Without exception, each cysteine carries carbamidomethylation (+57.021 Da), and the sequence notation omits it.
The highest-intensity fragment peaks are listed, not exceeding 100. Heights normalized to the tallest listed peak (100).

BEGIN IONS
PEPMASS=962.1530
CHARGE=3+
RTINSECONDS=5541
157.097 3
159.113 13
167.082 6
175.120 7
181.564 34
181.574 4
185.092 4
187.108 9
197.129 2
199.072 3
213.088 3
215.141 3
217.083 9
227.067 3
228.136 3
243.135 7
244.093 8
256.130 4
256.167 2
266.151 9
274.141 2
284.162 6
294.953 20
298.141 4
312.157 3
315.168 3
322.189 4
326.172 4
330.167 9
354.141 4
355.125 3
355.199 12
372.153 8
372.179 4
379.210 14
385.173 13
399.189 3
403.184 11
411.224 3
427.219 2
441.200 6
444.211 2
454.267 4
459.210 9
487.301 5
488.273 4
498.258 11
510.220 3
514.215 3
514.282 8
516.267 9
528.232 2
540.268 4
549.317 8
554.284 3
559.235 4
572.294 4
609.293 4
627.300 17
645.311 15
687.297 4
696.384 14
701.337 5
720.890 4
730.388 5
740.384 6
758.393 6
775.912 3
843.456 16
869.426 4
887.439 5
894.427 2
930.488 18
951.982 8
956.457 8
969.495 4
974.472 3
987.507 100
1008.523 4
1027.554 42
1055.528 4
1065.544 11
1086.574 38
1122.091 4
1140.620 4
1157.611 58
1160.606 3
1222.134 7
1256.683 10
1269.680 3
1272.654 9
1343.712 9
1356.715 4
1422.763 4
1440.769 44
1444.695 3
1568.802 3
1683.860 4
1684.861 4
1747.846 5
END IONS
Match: SVSEIEIESVQDQPSVAVGSFFK(+42.01)GFR [0.99]
Modified residues: acetylation on K23
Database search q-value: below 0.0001
Protein match: DNA-directed RNA polymerase I subunit RPA49 (RPA49, Q01080)
Location: 6-31
Species: Saccharomyces cerevisiae
Order taken from the database: S1-V2, V10-Q11, D12-Q13
Peak labels: 157.097 int VG | 159.113 a2 | 167.082 int PS-H2O | 175.120 y1 | 185.092 int PS | 187.108 b2 | 199.072 int SE-H2O | 215.141 int EI-CO | 217.083 int SE | 228.136 int VQ | 243.135 int EI | 244.093 int QD | 256.130 b3-H2O | 266.151 int PSV-H2O | 274.141 b3 | 284.162 int PSV | 312.157 int SEI-H2O | 315.168 int SVQ | 322.189 y2 | 330.167 int SEI | 355.199 int PSVA | 372.153 int QDQ | 372.179 int EIE | 379.210 y3 | 385.173 b4-H2O | 403.184 b4 | 444.211 int ESVQ | 454.267 int PSVAV | 459.210 int SEIE | 488.273 a5 | 498.258 b5-H2O | 516.267 b5 | 549.317 y4 | 627.300 b6-H2O | 645.311 b6 | 696.384 y5 | 720.890 y13++ | 740.384 b7-H2O | 758.393 b7 | 775.912 y14-H2O++ | 843.456 y6 | 869.426 b8-H2O | 887.439 b8 | 930.488 y7 | 969.495 y8-H2O | 974.472 b9 | 987.507 y8 | 1055.528 b10-H2O | 1086.574 y9 | 1157.611 y10 | 1256.683 y11 | 1343.712 y12 | 1422.763 y13-H2O | 1440.769 y13 | 1444.695 b13 | 1683.860 y15 | 1684.861 y15 13C

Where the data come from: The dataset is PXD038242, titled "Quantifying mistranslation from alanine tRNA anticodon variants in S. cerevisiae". The sample under study is from Saccharomyces cerevisiae. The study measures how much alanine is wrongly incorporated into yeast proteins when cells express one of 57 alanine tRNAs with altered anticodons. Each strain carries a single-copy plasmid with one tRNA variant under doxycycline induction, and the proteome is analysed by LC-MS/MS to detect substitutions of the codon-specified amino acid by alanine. Sample conditions: material: cells; medium: medium lacking leucine and uracil. Proteolysis: trypsin. Instrument: Orbitrap Eclipse, HCD.